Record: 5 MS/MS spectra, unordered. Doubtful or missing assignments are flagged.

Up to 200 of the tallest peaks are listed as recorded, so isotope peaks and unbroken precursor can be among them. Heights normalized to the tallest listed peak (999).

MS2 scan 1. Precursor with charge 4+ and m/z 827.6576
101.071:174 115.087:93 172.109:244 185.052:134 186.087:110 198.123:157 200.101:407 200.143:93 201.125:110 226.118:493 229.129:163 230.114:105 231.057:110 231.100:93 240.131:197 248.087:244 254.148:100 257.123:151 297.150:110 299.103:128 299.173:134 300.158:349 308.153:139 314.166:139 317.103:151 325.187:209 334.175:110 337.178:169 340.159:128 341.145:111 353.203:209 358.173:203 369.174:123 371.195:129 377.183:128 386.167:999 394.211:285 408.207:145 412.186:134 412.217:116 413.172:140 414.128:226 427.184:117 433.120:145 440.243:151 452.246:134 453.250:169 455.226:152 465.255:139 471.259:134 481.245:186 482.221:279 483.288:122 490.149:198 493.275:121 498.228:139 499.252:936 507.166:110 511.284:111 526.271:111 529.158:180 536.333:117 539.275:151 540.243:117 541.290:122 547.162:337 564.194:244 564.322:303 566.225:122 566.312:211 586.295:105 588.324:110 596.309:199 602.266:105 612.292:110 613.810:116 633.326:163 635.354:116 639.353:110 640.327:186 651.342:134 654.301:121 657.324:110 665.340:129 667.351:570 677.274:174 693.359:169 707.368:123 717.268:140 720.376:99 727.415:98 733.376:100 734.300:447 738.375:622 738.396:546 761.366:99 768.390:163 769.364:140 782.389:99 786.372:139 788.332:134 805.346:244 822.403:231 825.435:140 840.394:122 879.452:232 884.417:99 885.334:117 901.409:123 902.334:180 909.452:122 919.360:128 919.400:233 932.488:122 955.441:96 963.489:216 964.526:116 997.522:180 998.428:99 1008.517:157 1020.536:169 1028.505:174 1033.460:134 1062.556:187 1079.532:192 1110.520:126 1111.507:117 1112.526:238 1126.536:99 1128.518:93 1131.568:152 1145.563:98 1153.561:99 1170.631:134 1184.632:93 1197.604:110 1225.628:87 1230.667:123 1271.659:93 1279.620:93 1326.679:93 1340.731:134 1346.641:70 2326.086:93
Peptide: [Carbamidomethyl]-AAGELPAAPQVSVEEASANLAELLNAGLGGSDND, tentative
Measured neutral mass: 3306.601 Da
Identified fragments: a1 (101.071) | a2 (172.109) | b2 (200.101) | a3 (229.129) | internal ASA (230.114) | y2-NH3 (231.057) | y2 (248.087) | b3 (257.123) | internal ANL (299.173) | internal GEL (300.158) | internal PQV (325.187) | a4 (358.173) | internal AGEL (371.195) | b4 (386.167) | internal PQVS (412.217) | y4-NH3 (433.120) | a5 (471.259) | b5-H2O (481.245) | y5-NH3 (490.149) | b5 (499.252) | y5 (507.166) | internal PQVSV (511.284) | y6-NH3 (547.162) | y6 (564.194) | b6 (596.309) | internal PQVSVE (640.327) | b7 (667.351) | y7 (677.274) | y8-NH3 (717.268) | b8-H2O (720.376) | y8 (734.300) | b8 (738.375) | y9 (805.346) | y10-NH3 (902.334) | y10 (919.360) | b10 (963.489) | b11 (1062.556) | y12-NH3 (1128.518) | b12-H2O (1131.568) | y12 (1145.563) | b13-H2O (1230.667)

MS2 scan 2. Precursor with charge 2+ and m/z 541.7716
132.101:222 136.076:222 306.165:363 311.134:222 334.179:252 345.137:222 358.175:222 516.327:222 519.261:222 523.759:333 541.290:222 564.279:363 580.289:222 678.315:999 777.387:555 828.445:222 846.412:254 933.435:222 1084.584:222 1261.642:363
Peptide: [Carbamidomethyl]-YLTENVSSL, fair
Measured neutral mass: 1081.529 Da
Identified fragments: y1 (132.101) | imm. Y (136.076) | y3 (306.165) | b2 (334.179) | b4 (564.279) | b5 (678.315) | b6 (777.387) | b7-H2O (846.412) | b8-H2O (933.435)

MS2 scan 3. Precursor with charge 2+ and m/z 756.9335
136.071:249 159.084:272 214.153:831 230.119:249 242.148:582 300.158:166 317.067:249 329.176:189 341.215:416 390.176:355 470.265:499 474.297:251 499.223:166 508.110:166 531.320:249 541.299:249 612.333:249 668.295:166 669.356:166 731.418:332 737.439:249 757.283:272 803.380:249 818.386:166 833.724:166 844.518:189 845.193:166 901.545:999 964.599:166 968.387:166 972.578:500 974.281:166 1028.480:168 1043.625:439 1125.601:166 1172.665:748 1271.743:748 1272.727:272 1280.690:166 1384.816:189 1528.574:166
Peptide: [Carbamidomethyl]-AIVEAAGLTVGDIVK, good
Modifications: carbamidomethylation on the N-terminus; Precursor error: -2.3 ppm; Measured neutral mass: 1511.852 Da
Identified fragments: a2 (214.153) | b2 (242.148) | internal VEA (300.158) | b3 (341.215) | b4 (470.265) | y4 (474.297) | y5 (531.320) | b5 (541.299) | b6 (612.333) | b7 (669.356) | y7 (731.418) | y8 (844.518) | y9 (901.545) | y10 (972.578) | y11 (1043.625) | y12 (1172.665) | y13 (1271.743) | y14 (1384.816)

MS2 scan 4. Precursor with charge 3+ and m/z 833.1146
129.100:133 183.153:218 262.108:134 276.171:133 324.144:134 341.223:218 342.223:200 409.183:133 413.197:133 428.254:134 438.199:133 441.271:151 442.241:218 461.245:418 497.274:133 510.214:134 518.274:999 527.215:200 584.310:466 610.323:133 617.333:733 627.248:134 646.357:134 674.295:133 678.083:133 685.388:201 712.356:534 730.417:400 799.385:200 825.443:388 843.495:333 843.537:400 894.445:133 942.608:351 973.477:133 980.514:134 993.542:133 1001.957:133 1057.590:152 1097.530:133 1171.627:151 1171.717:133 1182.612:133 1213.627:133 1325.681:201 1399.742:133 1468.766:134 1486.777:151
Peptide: [Carbamidomethyl]-VALQDAGLSVSDINDVILVGGQTR, fair
Measured neutral mass: 2496.322 Da
Identified fragments: a1 (129.100) | y2 (276.171) | b3 (341.223) | internal DVIL (441.271) | y4 (461.245) | y5 (518.274) | b5 (584.310) | y6 (617.333) | b7 (712.356) | y7 (730.417) | b8 (825.443) | y8 (843.495) | b10-H2O (993.542) | y10 (1057.590) | y11 (1171.627) | b12 (1213.627) | y13 (1399.742) | y14-H2O (1468.766) | y14 (1486.777)

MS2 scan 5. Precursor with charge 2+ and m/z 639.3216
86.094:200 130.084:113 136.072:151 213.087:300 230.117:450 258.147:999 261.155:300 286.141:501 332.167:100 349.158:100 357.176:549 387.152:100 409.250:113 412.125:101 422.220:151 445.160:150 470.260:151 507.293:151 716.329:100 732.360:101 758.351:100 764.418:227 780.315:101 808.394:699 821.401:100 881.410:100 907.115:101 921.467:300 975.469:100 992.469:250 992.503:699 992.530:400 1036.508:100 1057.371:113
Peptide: [Carbamidomethyl]-DIALGEDFVNK, fair
Measured neutral mass: 1276.629 Da
Identified fragments: y1-NH3 (130.084) | a2 (258.147) | y2 (261.155) | b2 (286.141) | b3 (357.176) | b4 (470.260) | y4 (507.293) | y8 (921.467) | y9-NH3 (975.469) | y9 (992.503)

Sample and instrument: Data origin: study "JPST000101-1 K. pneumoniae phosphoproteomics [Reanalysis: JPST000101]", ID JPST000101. Sample source (organism): Klebsiella pneumoniae. Digested with trypsin. Data acquired on TripleTOF 5600.